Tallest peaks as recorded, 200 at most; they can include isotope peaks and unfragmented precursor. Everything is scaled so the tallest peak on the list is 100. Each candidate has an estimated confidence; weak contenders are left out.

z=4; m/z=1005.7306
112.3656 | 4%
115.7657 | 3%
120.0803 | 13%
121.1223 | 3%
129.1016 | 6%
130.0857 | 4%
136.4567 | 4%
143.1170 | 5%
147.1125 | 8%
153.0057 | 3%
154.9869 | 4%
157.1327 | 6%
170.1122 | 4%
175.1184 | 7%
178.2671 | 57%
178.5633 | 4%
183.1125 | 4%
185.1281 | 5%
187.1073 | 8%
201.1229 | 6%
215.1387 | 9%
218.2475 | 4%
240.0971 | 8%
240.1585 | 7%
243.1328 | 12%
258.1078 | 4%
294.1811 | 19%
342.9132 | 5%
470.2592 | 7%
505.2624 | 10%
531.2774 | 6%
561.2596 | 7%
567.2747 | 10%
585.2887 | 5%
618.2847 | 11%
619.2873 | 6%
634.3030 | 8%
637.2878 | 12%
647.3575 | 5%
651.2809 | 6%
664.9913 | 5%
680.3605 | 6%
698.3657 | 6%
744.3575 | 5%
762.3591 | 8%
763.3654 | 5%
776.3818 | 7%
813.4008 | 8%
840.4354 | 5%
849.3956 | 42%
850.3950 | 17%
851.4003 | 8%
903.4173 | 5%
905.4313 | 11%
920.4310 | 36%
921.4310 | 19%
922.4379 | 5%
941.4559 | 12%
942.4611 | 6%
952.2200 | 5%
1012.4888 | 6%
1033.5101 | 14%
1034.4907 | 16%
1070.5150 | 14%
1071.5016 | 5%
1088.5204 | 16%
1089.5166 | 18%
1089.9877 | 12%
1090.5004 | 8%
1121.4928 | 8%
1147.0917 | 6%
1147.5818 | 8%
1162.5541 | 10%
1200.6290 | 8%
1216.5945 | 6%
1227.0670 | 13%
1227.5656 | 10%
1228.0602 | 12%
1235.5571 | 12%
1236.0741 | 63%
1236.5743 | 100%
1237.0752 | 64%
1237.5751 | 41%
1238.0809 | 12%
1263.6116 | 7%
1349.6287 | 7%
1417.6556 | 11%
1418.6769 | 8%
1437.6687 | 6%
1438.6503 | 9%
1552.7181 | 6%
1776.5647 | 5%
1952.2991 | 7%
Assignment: ELVGDALDQFM[Oxidation]ISLPPVPQQEEESSTELASQEQETK selected as M+1
Reliability: 99%
PTMs: oxidation on M11 | Chemical formula: C171H272N42O67S | Monoisotopic mass: 4017.8889 Da | Intensity explained: 68% | Organism: Saccharomyces cerevisiae | Residues whose order the peaks leave open: E1-L2, V3-A6, I12-L14, P15-E23, Q33-T35
Ions assigned: y1 at 147.11, y4 at 505.26, y5 at 634.30, y6 at 762.36, y7 at 849.40, y8 at 920.43, y9 at 1033.51, y10 at 1162.55, y11 at 1263.61, y13 at 1437.67, y22²⁺ at 1236.07, b2 at 243.13, b6 at 585.29, b7 at 698.37, b8 at 813.40, b9 at 941.46, b10 at 1088.52, b11 at 1235.56, y1-H2O at 129.10, y1-NH3 at 130.09, y6-H2O at 744.36, y8-NH3 at 903.42, y22-H2O²⁺ at 1227.07, b6-H2O at 567.27, b7-H2O at 680.36, b10-H2O at 1070.52, b10-NH3 at 1071.50, b13-H2O at 1417.66, a2 at 215.14, int AL-CO at 157.13, int IS-H2O at 183.11, int AL at 185.13, int IS at 201.12, int QE-H2O at 240.10, int QE at 258.11, int PPV at 294.18, immonium F at 120.08, y6 M+1 at 763.37, y7 M+1 at 850.40, y7 M+2 at 851.40, y8 M+1 at 921.43, y8 M+2 at 922.44, b9 M+1 at 942.46, b10 M+1 at 1089.52, y22-H2O²⁺ M+1 at 1227.57, y22-H2O²⁺ M+2 at 1228.06, y22²⁺ M+1 at 1236.57, y22²⁺ M+2 at 1237.08, y22²⁺ M+3 at 1237.58

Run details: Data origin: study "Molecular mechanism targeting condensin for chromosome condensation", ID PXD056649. Derived from Saccharomyces cerevisiae. Sample details: material: recombinant Sgo1 (350-590) with Ycg1 (6-932, delta 499-555)-Brn1 (384-529); treatment: BS3 crosslinking; extract: gel band, trypsin digest. Enzyme used for proteolysis: trypsin. MS/MS acquired on Orbitrap Fusion Lumos.